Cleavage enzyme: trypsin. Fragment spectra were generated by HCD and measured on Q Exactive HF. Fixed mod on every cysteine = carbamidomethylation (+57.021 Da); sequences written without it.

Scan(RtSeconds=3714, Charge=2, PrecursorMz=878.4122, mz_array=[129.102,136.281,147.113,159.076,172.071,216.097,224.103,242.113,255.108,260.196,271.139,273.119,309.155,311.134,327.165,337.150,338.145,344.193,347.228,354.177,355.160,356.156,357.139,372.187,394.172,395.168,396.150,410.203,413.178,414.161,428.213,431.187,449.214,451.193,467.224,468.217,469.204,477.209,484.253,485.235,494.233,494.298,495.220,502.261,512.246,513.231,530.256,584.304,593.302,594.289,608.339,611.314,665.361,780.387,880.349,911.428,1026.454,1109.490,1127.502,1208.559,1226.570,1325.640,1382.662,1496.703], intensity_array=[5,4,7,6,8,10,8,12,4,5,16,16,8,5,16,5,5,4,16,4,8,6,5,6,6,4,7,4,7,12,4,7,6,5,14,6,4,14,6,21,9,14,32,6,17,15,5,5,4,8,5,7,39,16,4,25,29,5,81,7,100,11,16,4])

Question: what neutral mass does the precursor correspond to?
The calculation (m/z − 1.00728) × 2 returns 1754.810 Da.

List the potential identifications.
* GTTNGVVTDMDGNFSLK (confident)

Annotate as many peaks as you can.
129.10 y1-H2O+, 147.11 y1+, 159.08 b2+, 172.07 int NG, 216.10 int TN, 242.11 b3-H2O+, 255.11 int TNG-H2O, 260.20 y2+, 271.14 int NGV, 273.12 int TNG, 347.23 y3+, 356.16 b4-H2O+, 357.14 b4-NH3+, 372.19 int TNGV, 413.18 b5-H2O+, 414.16 b5-NH3+, 431.19 b5+, 494.30 y4+, 502.26 a6+, 512.25 b6-H2O+, 513.23 b6-NH3+, 530.26 b6+, 608.34 y5+, 611.31 b7-H2O+, 665.36 y6+, 780.39 y7+, 911.43 y8+, 1026.45 y9+, 1109.49 y10-H2O+, 1127.50 y10+, 1208.56 y11-H2O+, 1226.57 y11+, 1325.64 y12+, 1382.66 y13+, 1496.70 y14+

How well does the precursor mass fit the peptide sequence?
A theoretical m/z of 878.4145 puts the error at -2.7 ppm.

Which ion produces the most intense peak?
The signal at m/z 1226.570 is annotated y11+: the last 11 residues (VTDMDGNFSLK), charge 1+.